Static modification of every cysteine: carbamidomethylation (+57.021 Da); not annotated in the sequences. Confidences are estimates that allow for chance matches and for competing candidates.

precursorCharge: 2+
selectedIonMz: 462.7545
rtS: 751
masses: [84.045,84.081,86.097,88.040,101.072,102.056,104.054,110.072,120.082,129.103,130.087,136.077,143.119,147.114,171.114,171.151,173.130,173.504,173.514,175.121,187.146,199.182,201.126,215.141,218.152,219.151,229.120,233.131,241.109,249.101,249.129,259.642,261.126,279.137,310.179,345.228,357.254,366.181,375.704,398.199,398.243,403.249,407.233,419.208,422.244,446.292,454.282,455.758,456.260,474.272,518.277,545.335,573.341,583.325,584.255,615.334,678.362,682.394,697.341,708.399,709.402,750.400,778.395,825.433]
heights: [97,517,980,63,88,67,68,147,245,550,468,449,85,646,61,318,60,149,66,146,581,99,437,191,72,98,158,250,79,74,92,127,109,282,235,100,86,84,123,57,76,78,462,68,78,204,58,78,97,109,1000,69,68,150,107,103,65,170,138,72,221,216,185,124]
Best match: VFRDPYK (firm, 99%)
Mods: none
Precursor mass error: +8.6 ppm
Bonds covered: 6 of 6
From protein: Large ribosomal subunit protein uL2B (RPL2B, P0CX46)
Taxon: Saccharomyces cerevisiae
Precursor neutral mass: 923.494 Da
Assignments: y1 = 147.114, y2 = 310.179, y3 = 407.233, y5 = 678.362, y6 = 825.433, b3 = 403.249, b4 = 518.277, b4 2+ = 259.642, b5 = 615.334, b6 = 778.395, y1-H2O = 129.103, y1-NH3 = 130.087, a2 = 219.151, a6 = 750.400, FRD internal = 419.208, imm(K-NH3) = 84.081, imm(D) = 88.040, imm(F) = 120.082, imm(Y) = 136.077

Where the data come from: Sample species: Saccharomyces cerevisiae. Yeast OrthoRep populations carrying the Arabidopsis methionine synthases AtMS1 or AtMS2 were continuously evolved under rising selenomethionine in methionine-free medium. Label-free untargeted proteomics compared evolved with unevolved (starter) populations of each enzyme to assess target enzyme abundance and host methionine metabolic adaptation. Sample details: method: nano C18 LC, Orbitrap Fusion DDA, label-free. Proteins were digested with trypsin. Acquired with HCD fragmentation.